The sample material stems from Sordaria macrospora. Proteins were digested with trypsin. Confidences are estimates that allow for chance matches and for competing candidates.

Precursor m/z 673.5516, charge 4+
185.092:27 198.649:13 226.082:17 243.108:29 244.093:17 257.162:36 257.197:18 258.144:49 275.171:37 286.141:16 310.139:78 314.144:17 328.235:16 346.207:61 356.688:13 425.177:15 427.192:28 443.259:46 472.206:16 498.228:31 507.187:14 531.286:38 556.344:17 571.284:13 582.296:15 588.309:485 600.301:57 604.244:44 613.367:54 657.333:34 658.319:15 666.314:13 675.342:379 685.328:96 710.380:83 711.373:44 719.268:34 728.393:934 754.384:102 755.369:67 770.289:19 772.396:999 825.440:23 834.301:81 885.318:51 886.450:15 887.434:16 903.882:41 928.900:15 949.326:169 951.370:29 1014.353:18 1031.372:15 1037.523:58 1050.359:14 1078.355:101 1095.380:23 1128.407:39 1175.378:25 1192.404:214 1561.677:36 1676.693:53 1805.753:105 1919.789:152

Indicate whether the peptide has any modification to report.
Yes. Mods: oxidation on M12.

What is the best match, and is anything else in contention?
KKADLGDPPDFM(+15.99)DDDENPSGGQAQK (0.99)

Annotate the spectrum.
772.396 is y8, 728.393 is b7, 588.309 is y6, 675.342 is y7, 1919.789 is b17, 1805.753 is b16, 754.384 is y8-H2O, 710.380 is b7-H2O, 310.139 is int(DPP), 755.369 is y8-NH3, 346.207 is y3, 1037.523 is b10, 613.367 is b6, 1676.693 is b15, 258.144 is y2-NH3, 443.259 is b4, 604.244 is int(PPDFM(+15.99)), 711.373 is b7-NH3, 531.286 is y5, 275.171 is y2, 1561.677 is b14, 257.162 is y2-H2O, 657.333 is y7-H2O, 719.268 is int(PPDFM(+15.99)D), 498.228 is int(PSGGQA), 243.108 is int(GGQ), 427.192 is int(PSGGQ), 185.092 is int(PS), 825.440 is b8, 257.197 is b2, 556.344 is b5, 244.093 is int(EN), 226.082 is int(EN-H2O), 314.144 is int(GGQA), 328.235 is b3, 286.141 is y6-NH3(2+), 658.319 is y7-NH3, 507.187 is int(PDFM(+15.99)), 666.314 is b12(2+), 571.284 is y6-NH3

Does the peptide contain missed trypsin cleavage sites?
Uncut after K1 and K2; total 2.

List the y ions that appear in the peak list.
y2, y3, y5, y6, y7 and y8.

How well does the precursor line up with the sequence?
Error in ppm: +0.3 (calculated m/z 673.5514).